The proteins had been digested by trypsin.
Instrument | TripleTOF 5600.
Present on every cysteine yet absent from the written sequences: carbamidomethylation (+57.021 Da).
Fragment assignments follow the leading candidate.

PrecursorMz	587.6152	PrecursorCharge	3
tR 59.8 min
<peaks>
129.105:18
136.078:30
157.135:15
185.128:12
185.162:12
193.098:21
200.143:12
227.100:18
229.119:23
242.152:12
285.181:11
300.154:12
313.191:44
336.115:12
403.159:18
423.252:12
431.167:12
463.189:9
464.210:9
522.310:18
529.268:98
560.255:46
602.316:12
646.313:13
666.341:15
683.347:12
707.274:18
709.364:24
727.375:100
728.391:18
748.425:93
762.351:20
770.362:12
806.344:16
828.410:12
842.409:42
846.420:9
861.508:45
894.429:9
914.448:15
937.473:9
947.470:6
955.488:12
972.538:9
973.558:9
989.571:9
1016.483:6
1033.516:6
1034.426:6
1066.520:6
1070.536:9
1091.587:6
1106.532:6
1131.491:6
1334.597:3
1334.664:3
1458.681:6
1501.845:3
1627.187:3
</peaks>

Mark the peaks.
y4 = 529.27, y6 +PT = 727.38, y7 +D = 842.41, y8 +L = 955.49, b3 +GYD = 336.12, b6 +GWQ = 707.27, b7 +V = 806.34, b10 +LDP = 1131.49, y6-H2O = 709.36, y8-H2O = 937.47, y13-NH3^2 = 762.35, a2 = 193.10, imm Y = 136.08

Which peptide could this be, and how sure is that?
{"GYDGWQVLDPTPQER": "99%"}

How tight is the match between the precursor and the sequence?
Theoretical m/z = 587.6128, thus error = +4.1 ppm.

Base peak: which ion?
The peak at m/z 727.375 comes from y6, that is, the last 6 residues (PTPQER), charge 1+.

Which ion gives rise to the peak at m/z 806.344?
m/z 806.344 is due to b7, that is, the first 7 residues (GYDGWQV), charge 1+.

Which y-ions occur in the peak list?
y4, y6, y7 and y8.